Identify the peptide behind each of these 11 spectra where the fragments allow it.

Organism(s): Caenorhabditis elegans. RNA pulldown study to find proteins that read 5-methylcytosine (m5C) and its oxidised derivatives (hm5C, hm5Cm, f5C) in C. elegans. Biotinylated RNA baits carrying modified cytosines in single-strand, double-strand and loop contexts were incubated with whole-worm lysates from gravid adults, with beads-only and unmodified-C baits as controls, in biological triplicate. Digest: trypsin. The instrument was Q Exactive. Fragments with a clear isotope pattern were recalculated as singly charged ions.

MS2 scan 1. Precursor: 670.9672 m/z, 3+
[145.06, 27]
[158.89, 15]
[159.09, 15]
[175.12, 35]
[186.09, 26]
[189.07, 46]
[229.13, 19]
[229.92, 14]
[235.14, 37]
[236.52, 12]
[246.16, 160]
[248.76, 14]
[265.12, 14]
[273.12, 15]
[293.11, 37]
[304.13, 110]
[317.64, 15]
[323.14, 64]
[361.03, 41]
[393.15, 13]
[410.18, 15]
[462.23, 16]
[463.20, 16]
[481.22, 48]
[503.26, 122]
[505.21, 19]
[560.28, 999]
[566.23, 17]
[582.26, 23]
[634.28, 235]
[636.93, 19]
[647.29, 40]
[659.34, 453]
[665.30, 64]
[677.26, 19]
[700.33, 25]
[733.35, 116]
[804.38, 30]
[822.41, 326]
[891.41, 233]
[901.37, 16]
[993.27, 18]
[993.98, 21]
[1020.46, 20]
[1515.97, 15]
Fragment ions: y1 = 175.12 | y4 = 462.23 | y6 = 634.28 | y6(2+) = 317.64 | y12(2+) = 647.29
Peptide: DEKEKSDTIENSGDGETR at M+1
Estimated probability: 45%
Other candidates: none of these (prob. 55%)

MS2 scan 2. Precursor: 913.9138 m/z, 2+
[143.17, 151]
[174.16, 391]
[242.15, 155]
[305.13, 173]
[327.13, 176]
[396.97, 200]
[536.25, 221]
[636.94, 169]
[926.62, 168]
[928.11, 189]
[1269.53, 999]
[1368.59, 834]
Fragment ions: y4 = 536.25 | y10 = 1269.53 | y11 = 1368.59 | b3 = 242.15
Peptide: IGASEVDMDC[+57.0215]VIETMR at M+1
Estimated probability: 90%
Other candidates: none

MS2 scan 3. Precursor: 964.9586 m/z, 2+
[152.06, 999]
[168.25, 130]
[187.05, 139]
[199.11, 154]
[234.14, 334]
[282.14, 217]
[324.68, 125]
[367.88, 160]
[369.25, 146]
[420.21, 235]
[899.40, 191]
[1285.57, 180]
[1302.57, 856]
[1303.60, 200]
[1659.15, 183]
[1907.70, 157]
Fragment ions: y2 = 234.14 | y4 = 420.21 | y9 = 899.40 | y13 = 1302.57 | y13-17 = 1285.57 | int. PT = 199.11
Peptide: EVPTTVSTNTSSAAYAN[+0.9840]SK
Estimated probability: 60%
Other candidates: none of these (prob. 40%)

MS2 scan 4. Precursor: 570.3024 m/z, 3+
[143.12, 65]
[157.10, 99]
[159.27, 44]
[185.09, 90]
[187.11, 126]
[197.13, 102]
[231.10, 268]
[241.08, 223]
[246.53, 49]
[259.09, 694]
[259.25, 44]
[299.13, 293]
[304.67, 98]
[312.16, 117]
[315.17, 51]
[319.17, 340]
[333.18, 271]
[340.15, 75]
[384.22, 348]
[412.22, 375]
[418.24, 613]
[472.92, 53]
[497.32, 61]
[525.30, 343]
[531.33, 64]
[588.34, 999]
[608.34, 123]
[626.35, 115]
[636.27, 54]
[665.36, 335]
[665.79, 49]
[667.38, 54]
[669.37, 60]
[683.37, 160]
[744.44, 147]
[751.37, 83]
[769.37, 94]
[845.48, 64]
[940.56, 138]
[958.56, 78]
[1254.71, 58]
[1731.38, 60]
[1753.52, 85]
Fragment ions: -
Peptide: unassigned

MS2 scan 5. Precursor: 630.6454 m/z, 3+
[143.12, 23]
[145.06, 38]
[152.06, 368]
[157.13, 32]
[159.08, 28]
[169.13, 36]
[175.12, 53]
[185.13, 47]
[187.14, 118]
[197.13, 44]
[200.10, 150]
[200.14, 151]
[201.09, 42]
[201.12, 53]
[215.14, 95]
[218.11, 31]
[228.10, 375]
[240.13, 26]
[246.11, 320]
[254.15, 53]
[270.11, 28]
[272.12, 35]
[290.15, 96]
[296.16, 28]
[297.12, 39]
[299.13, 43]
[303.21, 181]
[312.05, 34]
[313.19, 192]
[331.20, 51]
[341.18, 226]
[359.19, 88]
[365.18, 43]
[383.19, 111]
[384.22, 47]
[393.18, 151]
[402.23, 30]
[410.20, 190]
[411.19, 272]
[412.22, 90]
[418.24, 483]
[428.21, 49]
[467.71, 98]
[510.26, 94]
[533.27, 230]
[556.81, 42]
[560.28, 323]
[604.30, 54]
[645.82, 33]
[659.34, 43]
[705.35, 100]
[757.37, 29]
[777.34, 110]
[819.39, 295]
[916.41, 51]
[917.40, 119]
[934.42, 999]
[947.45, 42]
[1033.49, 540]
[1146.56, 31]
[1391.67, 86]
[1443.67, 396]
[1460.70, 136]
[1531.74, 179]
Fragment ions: y3 = 359.19 | y5 = 560.28 | y7 = 819.39 | y7(2+) = 410.20 | y8 = 934.42 | y8(2+) = 467.71 | y9 = 1033.49 | y10 = 1146.56 | b2 = 159.08 | y3-18 = 341.18 | y5-17(2+) = 272.12 | y8-18 = 916.41 | y8-17 = 917.40 | b14-17(2+) = 757.37 | int. SNP = 299.13
Peptide: SAYHVGQLVDKMSNPDK at M+1
Estimated probability: 70%
Other candidates: none of these (prob. 30%)

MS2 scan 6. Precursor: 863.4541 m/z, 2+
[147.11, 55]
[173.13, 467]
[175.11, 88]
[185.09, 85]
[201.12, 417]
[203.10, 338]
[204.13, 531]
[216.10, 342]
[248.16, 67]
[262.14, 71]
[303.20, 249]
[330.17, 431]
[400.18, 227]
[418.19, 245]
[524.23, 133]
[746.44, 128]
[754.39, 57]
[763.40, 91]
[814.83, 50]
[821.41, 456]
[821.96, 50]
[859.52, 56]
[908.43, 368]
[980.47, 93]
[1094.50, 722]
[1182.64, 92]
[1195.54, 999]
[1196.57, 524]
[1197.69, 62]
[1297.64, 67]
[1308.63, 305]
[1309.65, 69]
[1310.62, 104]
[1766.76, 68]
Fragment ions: y1 = 147.11 | y2 = 204.13 | y3 = 303.20 | y7 = 746.44 | y8 = 859.52 | y11 = 1182.64 | y14(2+) = 763.40 | b2 = 201.12 | b3 = 330.17 | b9 = 980.47 | b12 = 1310.62 | y14-18(2+) = 754.39 | a2 = 173.13
Peptide: SIEVDGEHITTQIVGK
Estimated probability: 99%
Other candidates: none

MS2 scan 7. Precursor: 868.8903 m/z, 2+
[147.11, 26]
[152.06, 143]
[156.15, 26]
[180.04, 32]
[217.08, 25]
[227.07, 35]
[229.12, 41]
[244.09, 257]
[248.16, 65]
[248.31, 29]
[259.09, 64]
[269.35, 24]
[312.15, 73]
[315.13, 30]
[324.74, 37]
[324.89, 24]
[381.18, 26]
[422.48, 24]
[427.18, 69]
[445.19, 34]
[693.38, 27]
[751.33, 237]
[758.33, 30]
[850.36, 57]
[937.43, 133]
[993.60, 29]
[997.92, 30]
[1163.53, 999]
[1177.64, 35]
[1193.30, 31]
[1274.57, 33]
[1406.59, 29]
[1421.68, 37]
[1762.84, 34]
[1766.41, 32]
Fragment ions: y1 = 147.11 | y6 = 751.33 | y8 = 937.43 | y10 = 1163.53 | y12 = 1406.59 | b2 = 217.08 | b4 = 445.19 | y11-17 = 1274.57 | b3-18 = 312.15 | b4-18 = 427.18 | int. LD = 229.12 | int. DQ = 244.09
Peptide: ESLDQPESVTEDQMK at M+1
Estimated probability: 99%
Other candidates: none

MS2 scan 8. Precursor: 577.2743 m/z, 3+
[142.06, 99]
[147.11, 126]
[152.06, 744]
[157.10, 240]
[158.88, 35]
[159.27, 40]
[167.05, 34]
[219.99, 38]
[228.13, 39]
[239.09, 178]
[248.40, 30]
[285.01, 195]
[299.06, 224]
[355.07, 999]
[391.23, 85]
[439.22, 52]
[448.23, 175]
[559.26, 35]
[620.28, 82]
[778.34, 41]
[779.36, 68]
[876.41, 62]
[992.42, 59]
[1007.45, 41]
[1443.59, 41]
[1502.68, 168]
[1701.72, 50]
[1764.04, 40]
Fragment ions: y3 = 448.23 | y5 = 620.28 | y9 = 1007.45 | y13 = 1502.68 | b2 = 157.10 | b3 = 228.13 | b6-17 = 559.26
Peptide: GVAPNHFQTSAGN[+0.9840]C[+57.0215]LR
Estimated probability: 90%
Other candidates: none

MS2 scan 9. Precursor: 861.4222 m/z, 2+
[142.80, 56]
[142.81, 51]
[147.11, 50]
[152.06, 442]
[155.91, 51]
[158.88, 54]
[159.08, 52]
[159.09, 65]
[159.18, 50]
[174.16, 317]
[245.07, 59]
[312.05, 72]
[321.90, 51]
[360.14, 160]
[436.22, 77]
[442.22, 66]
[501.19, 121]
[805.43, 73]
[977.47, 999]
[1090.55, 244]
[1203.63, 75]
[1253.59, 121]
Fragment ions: y1 = 147.11 | y4 = 436.22 | y8 = 805.43 | y10 = 977.47 | y11 = 1090.55 | y12 = 1203.63 | b5-18 = 501.19
Peptide: SSNTELIGN[+0.9840]NAALSAMK
Estimated probability: 70%
Other candidates: SSNTELIGNN[+0.9840]AALSAMK (prob. 20%); none of these (prob. 10%)
The site of the modification is ambiguous.

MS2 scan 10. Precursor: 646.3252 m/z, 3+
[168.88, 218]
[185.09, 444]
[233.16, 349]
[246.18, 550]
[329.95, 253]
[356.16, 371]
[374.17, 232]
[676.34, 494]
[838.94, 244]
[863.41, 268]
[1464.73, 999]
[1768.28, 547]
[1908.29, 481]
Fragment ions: y2 = 246.18 | y11(2+) = 676.34 | y12 = 1464.73 | y14(2+) = 838.94 | b3 = 374.17 | b3-18 = 356.16
Peptide: EMIVIN[+0.9840]RDSQFLEDVK
Estimated probability: 50%
Other candidates: EMIVINRDSQ[+0.9840]FLEDVK (prob. 30%); none of these (prob. 20%)
The site of the modification is ambiguous.

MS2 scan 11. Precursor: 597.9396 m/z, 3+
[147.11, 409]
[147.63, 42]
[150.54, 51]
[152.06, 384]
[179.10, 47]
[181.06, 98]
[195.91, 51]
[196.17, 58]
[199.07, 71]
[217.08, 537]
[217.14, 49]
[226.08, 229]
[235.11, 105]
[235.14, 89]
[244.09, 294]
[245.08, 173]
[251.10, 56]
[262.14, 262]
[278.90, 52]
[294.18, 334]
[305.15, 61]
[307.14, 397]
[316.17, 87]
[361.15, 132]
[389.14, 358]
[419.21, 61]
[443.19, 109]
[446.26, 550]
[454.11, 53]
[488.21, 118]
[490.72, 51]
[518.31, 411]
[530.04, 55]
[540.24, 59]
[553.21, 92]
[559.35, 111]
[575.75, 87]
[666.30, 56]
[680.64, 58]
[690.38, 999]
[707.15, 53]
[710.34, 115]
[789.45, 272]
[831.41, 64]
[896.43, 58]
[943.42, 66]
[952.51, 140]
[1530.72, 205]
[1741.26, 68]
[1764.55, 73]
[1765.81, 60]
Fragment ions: y1 = 147.11 | y2 = 307.14 | y4 = 553.21 | y5 = 666.30 | y8(2+) = 540.24 | y9(2+) = 575.75 | y12(2+) = 710.34 | b2 = 245.08 | y13-17 = 1530.72 | a2 = 217.08
Peptide: DEQGLVAHEFIMDC[+57.0215]K
Estimated probability: 99%
Other candidates: none